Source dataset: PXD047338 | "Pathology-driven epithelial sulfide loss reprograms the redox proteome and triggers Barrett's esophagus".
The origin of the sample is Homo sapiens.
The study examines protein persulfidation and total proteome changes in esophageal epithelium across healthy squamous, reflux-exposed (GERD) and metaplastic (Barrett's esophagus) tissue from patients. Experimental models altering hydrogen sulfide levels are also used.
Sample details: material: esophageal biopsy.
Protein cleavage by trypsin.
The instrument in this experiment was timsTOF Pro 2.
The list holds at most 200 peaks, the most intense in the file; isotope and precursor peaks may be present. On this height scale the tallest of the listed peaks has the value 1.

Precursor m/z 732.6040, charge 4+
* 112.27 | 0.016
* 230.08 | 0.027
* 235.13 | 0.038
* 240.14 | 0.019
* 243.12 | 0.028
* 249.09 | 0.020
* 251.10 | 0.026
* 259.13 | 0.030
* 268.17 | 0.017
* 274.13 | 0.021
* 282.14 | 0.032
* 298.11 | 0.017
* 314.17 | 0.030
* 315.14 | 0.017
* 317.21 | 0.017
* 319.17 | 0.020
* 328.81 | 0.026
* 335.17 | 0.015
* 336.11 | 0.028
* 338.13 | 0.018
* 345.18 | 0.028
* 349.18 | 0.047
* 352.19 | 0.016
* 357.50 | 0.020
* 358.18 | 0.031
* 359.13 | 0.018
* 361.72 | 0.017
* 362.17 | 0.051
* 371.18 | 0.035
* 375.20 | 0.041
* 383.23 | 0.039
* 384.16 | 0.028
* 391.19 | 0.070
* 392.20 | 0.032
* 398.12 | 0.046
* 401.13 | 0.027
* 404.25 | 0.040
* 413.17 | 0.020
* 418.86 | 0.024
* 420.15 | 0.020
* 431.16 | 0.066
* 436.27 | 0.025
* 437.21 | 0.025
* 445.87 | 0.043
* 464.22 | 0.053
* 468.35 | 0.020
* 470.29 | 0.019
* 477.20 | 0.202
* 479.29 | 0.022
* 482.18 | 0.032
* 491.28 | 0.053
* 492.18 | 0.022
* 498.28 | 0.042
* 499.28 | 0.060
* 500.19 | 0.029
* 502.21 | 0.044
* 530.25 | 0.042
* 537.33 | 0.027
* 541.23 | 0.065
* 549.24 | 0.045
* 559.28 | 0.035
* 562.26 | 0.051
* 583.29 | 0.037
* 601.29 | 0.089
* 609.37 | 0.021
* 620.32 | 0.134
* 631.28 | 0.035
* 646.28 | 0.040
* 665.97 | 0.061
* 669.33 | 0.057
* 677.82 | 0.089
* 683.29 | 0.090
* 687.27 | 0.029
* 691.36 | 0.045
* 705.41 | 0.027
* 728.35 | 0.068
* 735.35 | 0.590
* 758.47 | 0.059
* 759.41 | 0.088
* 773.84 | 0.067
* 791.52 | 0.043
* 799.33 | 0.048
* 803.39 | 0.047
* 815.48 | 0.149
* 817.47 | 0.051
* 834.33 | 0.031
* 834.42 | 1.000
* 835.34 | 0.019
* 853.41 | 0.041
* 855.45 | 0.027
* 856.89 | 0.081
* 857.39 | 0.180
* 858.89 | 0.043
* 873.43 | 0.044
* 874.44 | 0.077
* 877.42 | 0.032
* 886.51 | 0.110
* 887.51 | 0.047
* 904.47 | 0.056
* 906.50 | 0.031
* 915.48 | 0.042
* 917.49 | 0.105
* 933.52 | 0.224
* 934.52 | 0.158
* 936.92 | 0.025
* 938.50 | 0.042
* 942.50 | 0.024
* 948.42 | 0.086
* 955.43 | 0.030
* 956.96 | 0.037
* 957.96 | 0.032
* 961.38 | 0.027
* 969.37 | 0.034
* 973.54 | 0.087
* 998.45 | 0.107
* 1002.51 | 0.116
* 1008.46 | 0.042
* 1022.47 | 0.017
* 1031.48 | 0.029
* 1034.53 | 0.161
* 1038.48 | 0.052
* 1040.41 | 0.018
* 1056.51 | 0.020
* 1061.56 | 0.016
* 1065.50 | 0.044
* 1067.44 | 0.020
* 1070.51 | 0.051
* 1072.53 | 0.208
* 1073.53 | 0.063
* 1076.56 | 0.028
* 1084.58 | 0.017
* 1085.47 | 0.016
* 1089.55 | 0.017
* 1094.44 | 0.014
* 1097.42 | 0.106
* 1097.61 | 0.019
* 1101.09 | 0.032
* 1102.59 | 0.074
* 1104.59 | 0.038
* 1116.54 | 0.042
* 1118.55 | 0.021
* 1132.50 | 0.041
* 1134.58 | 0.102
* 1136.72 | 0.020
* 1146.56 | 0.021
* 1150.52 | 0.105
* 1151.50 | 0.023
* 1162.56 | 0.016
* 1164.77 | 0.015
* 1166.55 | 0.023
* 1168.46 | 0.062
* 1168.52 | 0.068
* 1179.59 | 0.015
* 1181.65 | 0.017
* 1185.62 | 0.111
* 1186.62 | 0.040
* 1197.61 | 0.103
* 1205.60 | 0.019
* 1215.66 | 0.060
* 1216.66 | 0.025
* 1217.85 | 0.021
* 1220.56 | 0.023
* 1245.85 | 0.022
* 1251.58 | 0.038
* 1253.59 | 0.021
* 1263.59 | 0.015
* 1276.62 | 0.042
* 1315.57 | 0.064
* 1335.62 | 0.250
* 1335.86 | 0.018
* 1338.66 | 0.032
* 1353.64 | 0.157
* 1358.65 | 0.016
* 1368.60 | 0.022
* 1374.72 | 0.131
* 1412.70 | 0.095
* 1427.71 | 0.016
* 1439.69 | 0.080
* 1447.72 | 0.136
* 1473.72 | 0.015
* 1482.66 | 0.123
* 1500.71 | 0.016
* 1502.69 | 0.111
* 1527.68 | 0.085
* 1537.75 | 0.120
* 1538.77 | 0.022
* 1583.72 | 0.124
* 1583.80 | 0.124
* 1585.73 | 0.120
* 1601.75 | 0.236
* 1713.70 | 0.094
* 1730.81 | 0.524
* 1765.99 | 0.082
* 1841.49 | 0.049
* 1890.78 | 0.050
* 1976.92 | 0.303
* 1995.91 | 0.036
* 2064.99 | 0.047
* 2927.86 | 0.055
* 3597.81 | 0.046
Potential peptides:
* GKPVHHFM[Oxidation]NTSTFTEYTVVDESSVAK	probable
Modifications: oxidation on M8
Molecular formula: C129H195N33O43S
Calculated monoisotopic mass: 2926.3807 Da
Share of listed intensity explained: 31%
Cleavages seen: 12 of 25
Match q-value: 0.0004
Species: Homo sapiens
Residues whose order the peaks leave open: G1-T10, S11-T12, T17-V18, V24-K26
Peaks accounted for: y(8) at 834.42; y(7) at 735.35; b(15) at 1730.81; b(12)-H2O at 1335.62; b(14) at 1601.75; b(15)-NH3^2 at 857.39; y(10) at 1034.53; b(12) at 1353.64; y(6) at 620.32; b(14)-H2O at 1583.72; b(14)-CH4SO at 1537.75; y(11) at 1197.61; b(15)-H2O^2 at 856.89; precursor-NH3^4 at 728.35; y(5) at 491.28; b(18)-H2O^2 at 1038.48; y(9)-H2O at 915.48; y(4) at 404.25; b(10)^2 at 583.29; y(3) at 317.21; b(13) at 1500.71; y(11)-H2O at 1179.59
Probable co-eluting peptide: TM[Oxidation]LESAGGLIQTAR, charge 2, m/z 732.38; its peaks: b(2) at 249.09; b(3) at 362.17; y(9) at 886.51; y(10) at 973.54; y(11) at 1102.59; y(12) at 1215.66